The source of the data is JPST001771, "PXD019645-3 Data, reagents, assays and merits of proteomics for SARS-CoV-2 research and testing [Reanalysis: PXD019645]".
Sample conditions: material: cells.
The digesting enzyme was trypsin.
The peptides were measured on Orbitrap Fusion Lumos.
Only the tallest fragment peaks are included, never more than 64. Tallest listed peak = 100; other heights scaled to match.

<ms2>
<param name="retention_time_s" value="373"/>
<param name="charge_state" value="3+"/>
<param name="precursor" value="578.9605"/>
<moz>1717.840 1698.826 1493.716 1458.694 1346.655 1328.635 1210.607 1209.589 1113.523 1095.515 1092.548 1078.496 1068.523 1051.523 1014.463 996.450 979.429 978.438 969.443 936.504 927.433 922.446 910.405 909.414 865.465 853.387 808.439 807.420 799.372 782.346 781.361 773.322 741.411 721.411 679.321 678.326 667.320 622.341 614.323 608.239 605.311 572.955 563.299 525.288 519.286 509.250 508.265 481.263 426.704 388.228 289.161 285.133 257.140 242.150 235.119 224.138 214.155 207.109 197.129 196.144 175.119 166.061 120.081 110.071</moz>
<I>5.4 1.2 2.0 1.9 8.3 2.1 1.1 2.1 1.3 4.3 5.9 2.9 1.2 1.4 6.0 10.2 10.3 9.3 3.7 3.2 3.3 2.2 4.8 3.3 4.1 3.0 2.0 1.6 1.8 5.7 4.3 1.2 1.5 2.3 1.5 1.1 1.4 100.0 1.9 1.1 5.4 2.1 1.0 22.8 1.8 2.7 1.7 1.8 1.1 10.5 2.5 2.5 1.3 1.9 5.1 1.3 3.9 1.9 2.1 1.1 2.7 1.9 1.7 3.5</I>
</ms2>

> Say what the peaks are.
175.119 (y1 +R), 289.161 (y2 +N), 388.228 (y3 +V), 525.288 (y4 +H), 622.341 (y5 +P), 721.411 (y6 +V), 808.439 (y7 +S), 865.465 (y8 +G), 936.504 (y9 +A), 1051.523 (y10 +D), 1209.589 (y12 +GT), 605.311 (y12++), 1346.655 (y13 +H), 1493.716 (y14 +F), 242.150 (b2 +QL), 799.372 (b7), 927.433 (b9 +AG), 1014.463 (b10 +S), 1113.523 (b11 +V), 1328.635 (y13-H2O), 224.138 (b2-H2O), 508.265 (b4-H2O), 509.250 (b4-NH3), 667.320 (b6-NH3), 781.361 (b7-H2O), 782.346 (b7-NH3), 853.387 (b8-NH3), 426.704 (b8-H2O++), 909.414 (b9-H2O), 910.405 (b9-NH3), 996.450 (b10-H2O), 1095.515 (b11-H2O), 214.155 (a2), 572.955 (precursor-H2O+++), 197.129 (int(VP)), 235.119 (int(PH)), 257.140 (int(FH-CO)), 285.133 (int(FH)), 110.071 (Imm-H), 120.081 (Imm-F)

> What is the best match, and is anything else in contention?
QLFHGTDAGSVPHVNR, 0.99

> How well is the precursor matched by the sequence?
m/z calculated: 578.9605. Resulting error: -0.1 ppm.